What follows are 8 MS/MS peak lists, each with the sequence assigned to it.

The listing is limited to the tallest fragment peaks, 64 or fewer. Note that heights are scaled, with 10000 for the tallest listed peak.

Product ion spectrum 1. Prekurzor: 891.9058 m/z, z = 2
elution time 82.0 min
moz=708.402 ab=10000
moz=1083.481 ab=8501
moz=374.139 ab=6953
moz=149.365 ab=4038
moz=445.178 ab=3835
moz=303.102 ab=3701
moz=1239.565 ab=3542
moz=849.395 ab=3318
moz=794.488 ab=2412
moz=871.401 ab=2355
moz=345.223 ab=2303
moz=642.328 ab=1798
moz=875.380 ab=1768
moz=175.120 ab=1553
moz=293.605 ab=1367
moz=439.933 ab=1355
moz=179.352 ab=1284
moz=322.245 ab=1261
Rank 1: [Acetyl]-MEAAVGVPDGGDQGGAGPR, fairly confident, 90%
Ion assignments:
| m/z | ion |
|---|---|
| 175.120 | y1 |
| 303.102 | b2 |
| 374.139 | b3 |
| 445.178 | b4 |
| 642.328 | y7 |
| 871.401 | y10 |
| 1083.481 | y12 |
| 1239.565 | y14 |

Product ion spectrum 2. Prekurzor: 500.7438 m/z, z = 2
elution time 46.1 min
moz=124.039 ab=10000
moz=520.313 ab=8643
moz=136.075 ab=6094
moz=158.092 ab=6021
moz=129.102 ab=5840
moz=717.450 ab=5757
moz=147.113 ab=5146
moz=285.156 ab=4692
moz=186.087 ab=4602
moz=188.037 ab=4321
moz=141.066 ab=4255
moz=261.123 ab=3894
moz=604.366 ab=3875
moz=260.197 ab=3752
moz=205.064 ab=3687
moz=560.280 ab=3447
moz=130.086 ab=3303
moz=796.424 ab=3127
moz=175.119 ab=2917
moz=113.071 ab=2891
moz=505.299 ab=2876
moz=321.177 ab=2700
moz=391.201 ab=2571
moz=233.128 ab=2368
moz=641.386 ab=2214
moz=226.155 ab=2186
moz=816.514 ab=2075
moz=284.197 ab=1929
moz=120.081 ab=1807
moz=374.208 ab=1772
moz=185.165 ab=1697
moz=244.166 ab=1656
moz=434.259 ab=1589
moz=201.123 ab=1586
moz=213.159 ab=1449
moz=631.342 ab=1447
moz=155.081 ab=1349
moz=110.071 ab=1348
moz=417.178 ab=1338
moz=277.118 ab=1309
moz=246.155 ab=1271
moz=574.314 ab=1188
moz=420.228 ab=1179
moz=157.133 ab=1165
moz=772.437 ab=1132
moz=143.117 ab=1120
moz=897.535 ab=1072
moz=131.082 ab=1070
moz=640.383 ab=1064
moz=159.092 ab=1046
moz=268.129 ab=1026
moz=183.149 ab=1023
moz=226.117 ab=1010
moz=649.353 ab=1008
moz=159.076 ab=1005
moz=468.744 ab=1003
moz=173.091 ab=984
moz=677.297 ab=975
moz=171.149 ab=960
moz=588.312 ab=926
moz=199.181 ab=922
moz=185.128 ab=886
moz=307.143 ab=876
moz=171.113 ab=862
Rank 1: GM[Oxidation]FEPYLK, confident, 99%
Ion assignments:
| m/z | ion |
|---|---|
| 120.081 | immonium F |
| 129.102 | y1-H2O |
| 130.086 | y1-NH3 |
| 136.075 | immonium Y |
| 141.066 | b2-CH4SO |
| 147.113 | y1 |
| 205.064 | b2 |
| 260.197 | y2 |
| 374.208 | internal PYL |
| 417.178 | b4-CH4SO |
| 468.744 | precursor-CH4SO 2+ |
| 520.313 | y4 |
| 631.342 | y5-H2O |
| 649.353 | y5 |
| 796.424 | y6 |

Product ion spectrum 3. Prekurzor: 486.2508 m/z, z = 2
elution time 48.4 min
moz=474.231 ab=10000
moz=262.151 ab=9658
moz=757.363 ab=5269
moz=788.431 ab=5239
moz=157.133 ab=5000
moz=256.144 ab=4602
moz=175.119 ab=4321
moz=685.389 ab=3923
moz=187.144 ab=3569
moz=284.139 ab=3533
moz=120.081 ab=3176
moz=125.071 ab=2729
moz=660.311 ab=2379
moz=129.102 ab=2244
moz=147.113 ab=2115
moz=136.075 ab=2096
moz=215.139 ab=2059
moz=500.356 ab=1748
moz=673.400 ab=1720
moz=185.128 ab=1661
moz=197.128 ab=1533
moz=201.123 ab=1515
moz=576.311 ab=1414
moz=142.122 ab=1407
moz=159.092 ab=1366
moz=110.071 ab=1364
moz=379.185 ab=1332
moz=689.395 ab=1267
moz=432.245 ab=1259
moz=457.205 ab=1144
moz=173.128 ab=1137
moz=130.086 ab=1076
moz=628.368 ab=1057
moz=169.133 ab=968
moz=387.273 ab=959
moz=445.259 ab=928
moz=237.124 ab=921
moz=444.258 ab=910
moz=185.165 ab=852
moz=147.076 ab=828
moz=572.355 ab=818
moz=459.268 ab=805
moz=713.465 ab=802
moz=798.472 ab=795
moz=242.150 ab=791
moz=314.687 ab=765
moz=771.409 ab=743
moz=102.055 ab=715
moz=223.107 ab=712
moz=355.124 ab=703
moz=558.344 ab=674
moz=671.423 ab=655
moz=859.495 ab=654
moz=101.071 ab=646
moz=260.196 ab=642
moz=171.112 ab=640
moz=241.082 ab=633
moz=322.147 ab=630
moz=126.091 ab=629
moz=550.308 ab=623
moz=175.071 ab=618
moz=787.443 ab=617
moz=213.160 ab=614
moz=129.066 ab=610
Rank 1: ITPWPDSR, confident, 99%
Ion assignments:
| m/z | ion |
|---|---|
| 159.092 | immonium W |
| 175.119 | y1 |
| 187.144 | a2 |
| 197.128 | b2-H2O |
| 215.139 | b2 |
| 262.151 | y2 |
| 322.147 | y5-NH3 2+ |
| 379.185 | y6 2+ |
| 457.205 | y4-NH3 |
| 474.231 | y4 |
| 660.311 | y5 |
| 757.363 | y6 |

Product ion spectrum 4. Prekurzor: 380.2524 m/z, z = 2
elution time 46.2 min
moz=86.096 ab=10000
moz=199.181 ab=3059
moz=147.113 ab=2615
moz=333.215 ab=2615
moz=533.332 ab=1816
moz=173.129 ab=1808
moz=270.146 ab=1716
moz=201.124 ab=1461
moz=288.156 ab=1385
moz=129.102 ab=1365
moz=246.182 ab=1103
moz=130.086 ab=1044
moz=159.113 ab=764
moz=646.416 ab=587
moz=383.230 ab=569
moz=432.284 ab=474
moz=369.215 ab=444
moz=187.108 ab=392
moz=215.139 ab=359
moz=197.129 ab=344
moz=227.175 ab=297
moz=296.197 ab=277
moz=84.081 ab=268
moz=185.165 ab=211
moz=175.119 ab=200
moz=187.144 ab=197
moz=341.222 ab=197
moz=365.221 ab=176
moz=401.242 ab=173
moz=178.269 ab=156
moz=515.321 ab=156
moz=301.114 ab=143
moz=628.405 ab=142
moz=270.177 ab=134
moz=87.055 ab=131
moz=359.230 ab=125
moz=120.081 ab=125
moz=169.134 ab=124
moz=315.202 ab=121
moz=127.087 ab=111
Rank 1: IITVSVK, confident, 99%
Ion assignments:
| m/z | ion |
|---|---|
| 84.081 | immonium K-NH3 |
| 86.096 | immonium L/I |
| 129.102 | y1-H2O |
| 130.086 | y1-NH3 |
| 147.113 | y1 |
| 159.113 | internal VS-CO |
| 173.129 | internal TV-CO |
| 187.108 | internal VS |
| 187.144 | internal IT-CO |
| 197.129 | internal IT-H2O |
| 199.181 | a2 |
| 201.124 | internal TV |
| 215.139 | internal IT |
| 227.175 | b2 |
| 246.182 | y2 |
| 270.146 | internal TVS-H2O |
| 288.156 | internal TVS |
| 315.202 | y3-H2O |
| 333.215 | y3 |
| 401.242 | internal ITVS |
| 432.284 | y4 |
| 515.321 | y5-H2O |
| 533.332 | y5 |
| 628.405 | y6-H2O |
| 646.416 | y6 |

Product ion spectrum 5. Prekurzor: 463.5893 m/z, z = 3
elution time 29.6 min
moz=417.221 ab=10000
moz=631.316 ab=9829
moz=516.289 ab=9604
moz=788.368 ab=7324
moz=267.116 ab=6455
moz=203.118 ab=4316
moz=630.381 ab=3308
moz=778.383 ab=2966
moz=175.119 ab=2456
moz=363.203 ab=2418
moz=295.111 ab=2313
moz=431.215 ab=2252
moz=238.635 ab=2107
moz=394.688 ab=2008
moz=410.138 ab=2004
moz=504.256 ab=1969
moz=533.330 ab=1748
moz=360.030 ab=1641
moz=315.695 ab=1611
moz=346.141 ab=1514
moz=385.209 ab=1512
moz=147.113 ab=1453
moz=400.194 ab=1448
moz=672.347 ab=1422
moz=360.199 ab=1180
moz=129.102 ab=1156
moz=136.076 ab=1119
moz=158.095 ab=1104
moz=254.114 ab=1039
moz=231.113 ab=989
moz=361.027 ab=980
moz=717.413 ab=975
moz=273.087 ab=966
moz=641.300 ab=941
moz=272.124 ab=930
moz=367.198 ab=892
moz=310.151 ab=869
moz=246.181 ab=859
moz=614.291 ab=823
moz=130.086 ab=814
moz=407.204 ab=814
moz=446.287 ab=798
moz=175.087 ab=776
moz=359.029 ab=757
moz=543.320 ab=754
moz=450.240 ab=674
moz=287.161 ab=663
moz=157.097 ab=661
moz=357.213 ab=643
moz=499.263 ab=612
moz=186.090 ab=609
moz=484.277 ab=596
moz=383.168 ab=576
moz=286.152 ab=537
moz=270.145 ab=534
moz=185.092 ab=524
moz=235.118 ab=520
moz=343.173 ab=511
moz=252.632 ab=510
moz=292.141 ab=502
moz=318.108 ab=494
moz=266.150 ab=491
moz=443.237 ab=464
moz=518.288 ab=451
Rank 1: ATHPPPASPSSLVK, fairly confident, 90%
Ion assignments:
| m/z | ion |
|---|---|
| 129.102 | y1-H2O |
| 130.086 | y1-NH3 |
| 147.113 | y1 |
| 246.181 | y2 |
| 252.632 | b5 2+ |
| 292.141 | b3-H2O |
| 310.151 | b3 |
| 315.695 | y6 2+ |
| 407.204 | b4 |
| 504.256 | b5 |
| 533.330 | y5 |
| 630.381 | y6 |
| 672.347 | b7 |
| 717.413 | y7 |

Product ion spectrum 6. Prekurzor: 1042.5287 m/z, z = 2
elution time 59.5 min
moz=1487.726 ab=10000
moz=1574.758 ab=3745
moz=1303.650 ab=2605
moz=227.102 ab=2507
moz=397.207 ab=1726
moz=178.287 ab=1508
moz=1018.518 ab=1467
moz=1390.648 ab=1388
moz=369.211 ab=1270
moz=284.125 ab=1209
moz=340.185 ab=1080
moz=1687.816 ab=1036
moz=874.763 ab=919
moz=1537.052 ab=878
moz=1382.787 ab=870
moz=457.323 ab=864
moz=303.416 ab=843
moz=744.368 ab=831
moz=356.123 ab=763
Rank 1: LGPELSPSPTSPTATSTTPSR, fairly confident, 90%
Ion assignments:
| m/z | ion |
|---|---|
| 227.102 | internal PE |
| 284.125 | internal GPE |
| 340.185 | internal PEL |
| 369.211 | a4 |
| 397.207 | b4 |
| 744.368 | y15 2+ |
| 1018.518 | y10 |
| 1303.650 | y13 |
| 1487.726 | y15 |
| 1574.758 | y16 |

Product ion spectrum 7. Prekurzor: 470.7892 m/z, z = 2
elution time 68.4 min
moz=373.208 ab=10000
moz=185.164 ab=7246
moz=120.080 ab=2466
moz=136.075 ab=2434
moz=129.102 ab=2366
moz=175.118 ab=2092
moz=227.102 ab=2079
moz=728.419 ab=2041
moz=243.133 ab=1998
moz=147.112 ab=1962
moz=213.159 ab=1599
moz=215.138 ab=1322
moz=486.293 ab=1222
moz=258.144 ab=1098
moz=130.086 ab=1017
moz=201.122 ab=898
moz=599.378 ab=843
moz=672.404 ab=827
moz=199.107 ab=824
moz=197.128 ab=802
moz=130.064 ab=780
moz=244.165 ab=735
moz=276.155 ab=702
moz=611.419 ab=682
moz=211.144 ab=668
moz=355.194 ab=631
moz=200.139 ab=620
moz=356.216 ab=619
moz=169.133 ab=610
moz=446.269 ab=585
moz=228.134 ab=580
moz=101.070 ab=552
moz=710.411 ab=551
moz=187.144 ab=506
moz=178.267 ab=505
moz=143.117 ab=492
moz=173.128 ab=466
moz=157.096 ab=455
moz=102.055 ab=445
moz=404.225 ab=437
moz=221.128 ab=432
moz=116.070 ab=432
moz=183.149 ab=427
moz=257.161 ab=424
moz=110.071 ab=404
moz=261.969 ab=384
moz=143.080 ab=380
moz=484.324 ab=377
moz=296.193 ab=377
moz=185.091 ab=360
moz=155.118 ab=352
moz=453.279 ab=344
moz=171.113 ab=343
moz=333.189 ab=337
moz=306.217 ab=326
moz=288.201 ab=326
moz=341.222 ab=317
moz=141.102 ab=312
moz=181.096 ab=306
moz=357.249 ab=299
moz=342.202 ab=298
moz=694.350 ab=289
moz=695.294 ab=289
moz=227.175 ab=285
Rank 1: VIELLPEK, confident, 99%
Ion assignments:
| m/z | ion |
|---|---|
| 102.055 | immonium E |
| 129.102 | y1-H2O |
| 130.086 | y1-NH3 |
| 147.112 | y1 |
| 183.149 | internal LP-CO |
| 185.164 | a2 |
| 199.107 | internal PE-CO |
| 211.144 | internal LP |
| 213.159 | b2 |
| 215.138 | internal IE-CO |
| 227.102 | internal PE |
| 227.175 | internal LL |
| 243.133 | internal IE |
| 258.144 | y2-H2O |
| 276.155 | y2 |
| 342.202 | b3 |
| 355.194 | y3-H2O |
| 356.216 | internal IEL |
| 373.208 | y3 |
| 486.293 | y4 |
| 599.378 | y5 |
| 710.411 | y6-H2O |
| 728.419 | y6 |

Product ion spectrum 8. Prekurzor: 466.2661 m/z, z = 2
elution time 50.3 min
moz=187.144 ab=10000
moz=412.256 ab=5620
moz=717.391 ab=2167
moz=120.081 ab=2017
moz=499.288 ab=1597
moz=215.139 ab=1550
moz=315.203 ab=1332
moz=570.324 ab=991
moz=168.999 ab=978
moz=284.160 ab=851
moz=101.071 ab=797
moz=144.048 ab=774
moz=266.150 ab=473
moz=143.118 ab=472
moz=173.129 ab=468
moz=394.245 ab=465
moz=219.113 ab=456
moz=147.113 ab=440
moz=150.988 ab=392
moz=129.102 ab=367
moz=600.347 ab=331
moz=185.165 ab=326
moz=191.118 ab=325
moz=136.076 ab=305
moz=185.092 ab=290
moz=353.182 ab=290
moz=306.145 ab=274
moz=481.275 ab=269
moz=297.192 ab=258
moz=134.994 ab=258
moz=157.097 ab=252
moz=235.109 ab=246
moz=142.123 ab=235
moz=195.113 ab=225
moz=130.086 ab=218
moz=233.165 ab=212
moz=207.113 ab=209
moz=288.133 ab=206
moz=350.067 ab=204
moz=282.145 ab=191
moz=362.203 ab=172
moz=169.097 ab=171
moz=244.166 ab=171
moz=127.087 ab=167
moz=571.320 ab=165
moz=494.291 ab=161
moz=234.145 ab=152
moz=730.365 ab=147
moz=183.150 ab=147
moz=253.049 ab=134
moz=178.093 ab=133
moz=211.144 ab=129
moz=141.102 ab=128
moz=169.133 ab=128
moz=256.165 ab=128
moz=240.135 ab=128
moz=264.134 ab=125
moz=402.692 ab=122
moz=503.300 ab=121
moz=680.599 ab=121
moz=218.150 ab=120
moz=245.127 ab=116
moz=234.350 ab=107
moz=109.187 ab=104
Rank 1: TLFASPPAK, confident, 99%
Ion assignments:
| m/z | ion |
|---|---|
| 120.081 | immonium F |
| 129.102 | y1-H2O |
| 130.086 | y1-NH3 |
| 141.102 | internal PA-CO |
| 147.113 | y1 |
| 157.097 | internal SP-CO |
| 169.097 | internal PA |
| 185.092 | internal SP |
| 187.144 | a2 |
| 191.118 | internal FA-CO |
| 195.113 | internal PP |
| 215.139 | b2 |
| 218.150 | y2 |
| 219.113 | internal FA |
| 264.134 | internal SPP-H2O |
| 266.150 | internal PPA |
| 282.145 | internal SPP |
| 288.133 | internal FAS-H2O |
| 297.192 | y3-H2O |
| 306.145 | internal FAS |
| 315.203 | y3 |
| 353.182 | internal ASPP |
| 394.245 | y4-H2O |
| 412.256 | y4 |
| 481.275 | y5-H2O |
| 499.288 | y5 |
| 570.324 | y6 |
| 717.391 | y7 |

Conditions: Sample origin: Homo sapiens. Recorded for this sample: strain: OSU-CLL; material: cells; treatment: alkyne-tagged analog 19; time: 2 h; extract: click-chemistry biotin azide streptavidin pull-down, tryptic digest. Proteins were proteolysed with trypsin. The instrument in this experiment was Orbitrap Fusion Lumos; ions were fragmented by HCD.